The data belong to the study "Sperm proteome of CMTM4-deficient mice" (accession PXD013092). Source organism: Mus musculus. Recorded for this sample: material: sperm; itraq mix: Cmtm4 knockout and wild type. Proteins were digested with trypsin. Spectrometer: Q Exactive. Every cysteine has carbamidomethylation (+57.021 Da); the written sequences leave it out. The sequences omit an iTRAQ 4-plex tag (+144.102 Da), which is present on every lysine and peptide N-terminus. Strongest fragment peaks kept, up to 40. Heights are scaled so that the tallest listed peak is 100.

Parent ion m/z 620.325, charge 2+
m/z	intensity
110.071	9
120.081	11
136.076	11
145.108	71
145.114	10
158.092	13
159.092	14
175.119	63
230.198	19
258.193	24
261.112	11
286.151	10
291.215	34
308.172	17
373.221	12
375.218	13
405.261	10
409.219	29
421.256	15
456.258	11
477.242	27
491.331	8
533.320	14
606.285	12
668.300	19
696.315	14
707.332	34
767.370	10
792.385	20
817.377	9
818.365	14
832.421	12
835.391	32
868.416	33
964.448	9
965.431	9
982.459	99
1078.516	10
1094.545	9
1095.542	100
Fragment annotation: imm. F = 120.081; cleaved tag = 145.108; y1-NH3+ = 158.092; y1+ = 175.119; a1+ = 230.198; b1+ = 258.193; y2-NH3+ = 286.151; b2+ = 405.261; y4+ = 477.242; b3+ = 533.320; y5+ = 606.285; y6+ = 707.332; y7-H2O+ = 817.377; y7-NH3+ = 818.365; y7+ = 835.391; y8-H2O+ = 964.448; y8-NH3+ = 965.431; y8+ = 982.459
Possible sequences: {"LFQTESSQR": "99%"}
Mods: only the fixed ones; Chemical formula: C50[13C]3H86N15[15N]O18; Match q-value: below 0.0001; Precursor neutral mass: 1238.635 Da; Order not shown by the fragments: S6-Q8